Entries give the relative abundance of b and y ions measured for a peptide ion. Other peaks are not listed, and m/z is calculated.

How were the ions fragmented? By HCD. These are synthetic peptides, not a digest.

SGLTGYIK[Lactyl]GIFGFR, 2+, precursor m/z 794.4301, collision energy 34
145.061	4	b2
175.119	27	y1
258.145	21	b3
359.193	12	b4
379.209	19	y3
416.214	4	b5
526.277	26	y4
579.277	6	b6
639.361	8	y5
692.361	4	b7
696.383	81	y6
896.499	100	y7
1009.583	65	y8
1172.646	33	y9
1229.668	74	y10
1330.715	34	y11

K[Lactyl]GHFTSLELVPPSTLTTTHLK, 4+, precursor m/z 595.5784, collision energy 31
147.113	22	y1
258.145	3	b2
260.197	10	y2
322.164	3	b5++
350.703	1	y6++
365.680	1	b6++
395.204	5	b3
397.256	6	y3
399.228	3	y11+++
407.245	2	y7++
422.222	7	b7++
457.769	1	y8++
460.250	1	b12+++
486.743	12	b8++
498.303	4	y4
542.272	2	b4
549.811	11	y10++
560.638	1	b15+++
598.338	100	y11++
599.351	22	y5
641.346	1	b11++
643.320	5	b5
700.399	13	y6
730.352	17	b6
733.388	1	b13++
813.483	1	y7
843.436	7	b7
914.531	3	y8
941.501	1	b17++
972.479	24	b8
1001.563	1	y9
1085.563	9	b9
1098.615	10	y10
1184.631	1	b10
1195.668	1	y11

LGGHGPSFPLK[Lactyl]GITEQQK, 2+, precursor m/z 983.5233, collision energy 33
147.113	28	y1
275.171	26	y2
365.193	41	b4
422.215	69	b5
532.273	34	y4
633.320	59	y5
753.368	54	b8
803.426	67	y7
850.421	16	b9
963.505	57	b10
1003.542	33	y8
1163.621	46	b11
1213.679	100	y10
1220.642	28	b12
1333.726	35	b13
1360.747	19	y11
1544.832	40	y13
1601.853	31	y14

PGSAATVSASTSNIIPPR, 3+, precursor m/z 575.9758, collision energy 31
175.119	46	y1
241.658	2	y4++
242.114	1	b3
272.172	21	y2
313.151	11	b4
369.224	100	y3
384.188	7	b5
482.309	42	y4
485.235	37	b6
528.296	1	y10++
584.304	17	b7
595.393	10	y5
671.336	2	b8
709.436	12	y6
742.373	2	b9
796.468	10	y7
829.405	1	b10
984.547	7	y9
1055.584	1	y10
1131.528	11	b13
1142.616	1	y11
1244.612	1	b14

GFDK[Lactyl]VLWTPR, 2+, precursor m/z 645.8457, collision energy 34
175.119	13	y1
205.097	14	b2
272.172	34	y2
320.124	10	b3
373.219	41	y3
520.240	14	b4
559.299	54	y4
619.309	6	b5
672.383	100	y5
732.393	3	b6
771.451	68	y6
918.472	1	b7
971.567	19	y7
1086.594	31	y8

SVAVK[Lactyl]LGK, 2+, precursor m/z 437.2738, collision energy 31
147.113	44	y1
204.134	1	y2
258.145	59	b3
317.218	8	y3
357.213	13	b4
517.334	81	y4
557.329	3	b5
616.403	100	y5
687.440	1	y6
727.435	1	b7
786.508	4	y7

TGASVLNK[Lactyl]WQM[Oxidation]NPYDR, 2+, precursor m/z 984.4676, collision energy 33
159.076	35	b2
175.119	73	y1
230.114	28	b3
290.146	20	y2
317.146	25	b4
416.214	19	b5
453.209	20	y3
529.298	8	b6
550.262	100	y4
643.341	7	b7
664.305	58	y5
811.340	38	y6
843.457	15	b8
939.399	59	y7
1125.478	84	y8
1325.594	32	y9
1439.637	49	y10
1552.721	42	y11

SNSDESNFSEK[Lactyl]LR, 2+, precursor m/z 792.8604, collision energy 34
175.119	60	y1
202.082	49	b2
288.203	20	y2
289.114	13	b3
404.141	10	b4
426.235	3	y6++
488.319	28	y3
533.184	4	b5
617.362	25	y4
704.394	82	y5
851.462	56	y6
965.505	55	y7
1052.537	100	y8
1181.580	43	y9
1296.607	33	y10
1383.639	42	y11

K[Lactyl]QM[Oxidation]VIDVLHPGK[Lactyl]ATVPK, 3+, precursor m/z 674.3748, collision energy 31
147.113	26	y1
244.166	100	y2
329.182	53	b2
344.689	1	b5++
358.221	4	y6++
435.258	12	y8++
444.282	2	y4
476.217	19	b3
503.788	7	y9++
515.319	3	y5
575.286	10	b4
576.808	1	b9++
609.864	4	y11++
688.370	10	b5
723.919	9	y13++
772.456	11	y7
773.454	2	y14++
789.421	11	b13++
803.397	14	b6
846.971	6	y15++
869.509	44	y8
889.479	14	b15++
911.001	1	y16++
1006.568	9	y9
1015.549	3	b8
1119.652	4	y10
1152.608	6	b9
1333.747	3	y12

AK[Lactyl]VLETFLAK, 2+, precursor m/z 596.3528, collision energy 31
147.113	17	y1
218.150	17	y2
272.160	100	b2
331.234	14	y3
371.229	31	b3
431.239	1	b7++
460.776	1	y8++
478.302	7	y4
484.313	1	b4
560.834	4	y9++
579.350	16	y5
613.356	1	b5
708.393	21	y6
714.403	1	b6
821.477	57	y7
861.472	1	b7
920.545	81	y8
1120.661	1	y9

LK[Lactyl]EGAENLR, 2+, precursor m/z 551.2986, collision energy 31
175.119	14	y1
288.203	2	y2
314.207	35	b2
394.698	36	y7++
402.246	4	y3
443.250	8	b3
494.757	13	y8++
531.289	6	y4
602.326	5	y5
659.347	48	y6
788.390	100	y7
988.506	12	y8

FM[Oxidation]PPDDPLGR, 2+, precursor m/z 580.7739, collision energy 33
175.119	15	y1
295.111	15	b2
385.196	25	y7++
433.722	83	y8++
442.277	71	y4
557.304	15	y5
672.331	9	y6
769.384	31	y7
866.437	100	y8

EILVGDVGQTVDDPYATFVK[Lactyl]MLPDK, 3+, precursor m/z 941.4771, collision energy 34
147.113	12	y1
243.134	43	b2
262.140	16	y2
356.218	29	b3
359.193	100	y3
451.754	1	y7++
455.286	8	b4
472.277	30	y4
512.308	2	b5
525.289	1	y8++
603.317	16	y5
611.331	1	y10++
627.335	11	b6
726.403	11	b7
741.389	2	y12++
783.425	3	b8
803.433	29	y6
856.416	1	y14++
902.502	25	y7
911.483	5	b9
1012.531	5	b10
1049.570	17	y8
1111.599	1	b11
1150.618	24	y9
1221.655	17	y10
1226.626	1	b12
1341.653	8	b13
1384.718	5	y11
1481.771	12	y12
1596.798	2	y13
1711.825	3	y14
1810.893	1	y15

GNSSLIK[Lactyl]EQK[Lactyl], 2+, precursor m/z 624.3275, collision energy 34
172.072	3	b2
259.104	12	b3
346.136	6	b4
395.221	2	y5++
459.220	1	b5
789.435	100	y5
902.519	41	y6
989.551	19	y7
1076.583	3	y8